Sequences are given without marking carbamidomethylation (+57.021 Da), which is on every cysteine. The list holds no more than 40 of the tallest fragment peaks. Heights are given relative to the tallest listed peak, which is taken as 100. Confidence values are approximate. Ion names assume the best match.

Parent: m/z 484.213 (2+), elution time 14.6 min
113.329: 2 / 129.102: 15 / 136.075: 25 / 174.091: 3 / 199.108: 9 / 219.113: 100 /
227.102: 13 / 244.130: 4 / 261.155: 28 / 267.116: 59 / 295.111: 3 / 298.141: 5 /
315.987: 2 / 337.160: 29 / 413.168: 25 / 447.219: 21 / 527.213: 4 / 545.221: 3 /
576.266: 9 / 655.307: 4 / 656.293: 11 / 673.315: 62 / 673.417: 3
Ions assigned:
673.315 y6
267.116 a2
337.160 y6^2+
261.155 y2
136.075 imm Y
413.168 internal PEAD
447.219 y4
129.102 y1-H2O
227.102 internal PE
656.293 y6-NH3
199.108 internal PE-CO
576.266 y5
298.141 internal PEA
655.307 y6-H2O
244.130 y2-NH3
527.213 internal PEADN
295.111 b2
Candidates, best first:
1. YMPEADNK: 98%
Modified residues: none
Theoretical neutral mass: 966.4117 Da
Intensity explained: 74%
Residues whose order the peaks leave open: Y1-M2, A5-D6, N7-K8

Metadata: Sample conditions: organism: Medusavirus; material: purified virus particles; extract: whole virion proteins, tryptic digest; genome: AP018495. Protein digestion was performed with trypsin. Instrument used: Q Exactive Plus.